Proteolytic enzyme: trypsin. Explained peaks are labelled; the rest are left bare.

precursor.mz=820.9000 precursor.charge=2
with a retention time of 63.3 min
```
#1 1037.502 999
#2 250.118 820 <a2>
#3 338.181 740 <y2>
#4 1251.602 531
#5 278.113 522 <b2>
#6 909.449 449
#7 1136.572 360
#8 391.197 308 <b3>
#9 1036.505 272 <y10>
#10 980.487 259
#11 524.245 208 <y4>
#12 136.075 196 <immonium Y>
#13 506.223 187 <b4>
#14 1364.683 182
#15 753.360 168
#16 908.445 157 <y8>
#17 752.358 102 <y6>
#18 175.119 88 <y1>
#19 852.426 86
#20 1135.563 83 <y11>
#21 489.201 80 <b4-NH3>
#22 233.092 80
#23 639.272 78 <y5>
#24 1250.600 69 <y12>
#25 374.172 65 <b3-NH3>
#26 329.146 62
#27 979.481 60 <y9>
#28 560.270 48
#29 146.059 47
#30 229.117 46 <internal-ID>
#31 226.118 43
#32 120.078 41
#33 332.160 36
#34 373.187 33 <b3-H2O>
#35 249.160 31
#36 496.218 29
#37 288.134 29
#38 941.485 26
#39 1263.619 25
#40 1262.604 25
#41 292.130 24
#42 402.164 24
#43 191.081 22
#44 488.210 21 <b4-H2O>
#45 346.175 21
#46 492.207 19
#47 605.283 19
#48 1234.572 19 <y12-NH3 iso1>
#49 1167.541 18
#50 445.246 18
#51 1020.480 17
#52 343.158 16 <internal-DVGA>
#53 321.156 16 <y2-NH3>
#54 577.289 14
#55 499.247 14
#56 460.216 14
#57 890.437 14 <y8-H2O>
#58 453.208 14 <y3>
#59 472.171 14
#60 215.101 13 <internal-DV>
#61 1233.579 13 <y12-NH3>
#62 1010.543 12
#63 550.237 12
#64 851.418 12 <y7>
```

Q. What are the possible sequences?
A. NYIDVGAGVIDADYR (confidence 99%)

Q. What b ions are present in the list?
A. b2, b3 and b4.

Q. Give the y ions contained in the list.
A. y1, y2, y3, y4, y5, y6, y7, y8, y9, y10, y11 and y12.

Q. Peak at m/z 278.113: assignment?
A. The ion at m/z 278.113 is b2, corresponding to the first 2 residues (NY), charge 1+.